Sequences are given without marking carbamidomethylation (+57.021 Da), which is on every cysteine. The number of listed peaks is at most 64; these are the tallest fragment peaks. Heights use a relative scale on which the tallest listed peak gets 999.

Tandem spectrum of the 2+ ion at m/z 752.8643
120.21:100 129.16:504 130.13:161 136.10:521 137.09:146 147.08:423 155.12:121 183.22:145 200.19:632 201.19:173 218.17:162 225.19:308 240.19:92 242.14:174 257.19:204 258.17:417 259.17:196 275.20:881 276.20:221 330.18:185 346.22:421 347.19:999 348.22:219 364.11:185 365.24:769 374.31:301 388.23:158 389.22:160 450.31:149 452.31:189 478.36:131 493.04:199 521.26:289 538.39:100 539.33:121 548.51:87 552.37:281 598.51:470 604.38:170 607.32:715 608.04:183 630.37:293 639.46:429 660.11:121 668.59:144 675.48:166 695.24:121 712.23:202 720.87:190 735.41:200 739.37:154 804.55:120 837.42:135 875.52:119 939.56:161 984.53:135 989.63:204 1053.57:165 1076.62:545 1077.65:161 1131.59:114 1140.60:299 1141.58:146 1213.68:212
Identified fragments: 147.08 y1, 218.17 y2, 275.20 y3, 374.31 y4, 521.26 y5, 739.37 y7, 939.56 y9, 1053.57 y10, 1140.60 y11, 639.46 y12^2, 365.24 b3, 452.31 b4, 837.42 b8, 984.53 b9, 1131.59 b10, 129.16 y1-H2O, 257.19 y3-H2O, 258.17 y3-NH3, 347.19 b3-H2O, 200.19 a2, 538.39 a5, 120.21 imm(F), 1141.58 y11 M+1
First choice: NIHSNAEAM(ox)FVGAK
Certainty: 0.99
Mods: oxidation on M9; Error: +0.0 ppm; Share of listed intensity explained: 46%; Source protein: Putative ligase MSMEG_5435/MSMEI_5285 (MSMEG_5435, A0R3D6); Residues whose order the peaks leave open: N1-I2, A6-E7

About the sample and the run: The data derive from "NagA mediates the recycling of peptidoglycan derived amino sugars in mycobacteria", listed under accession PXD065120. The sample material stems from Mycolicibacterium smegmatis. The proteins were cleaved with trypsin. The instrument in this experiment was Orbitrap Fusion. Expect fragment mass errors of up to 0.5 m/z.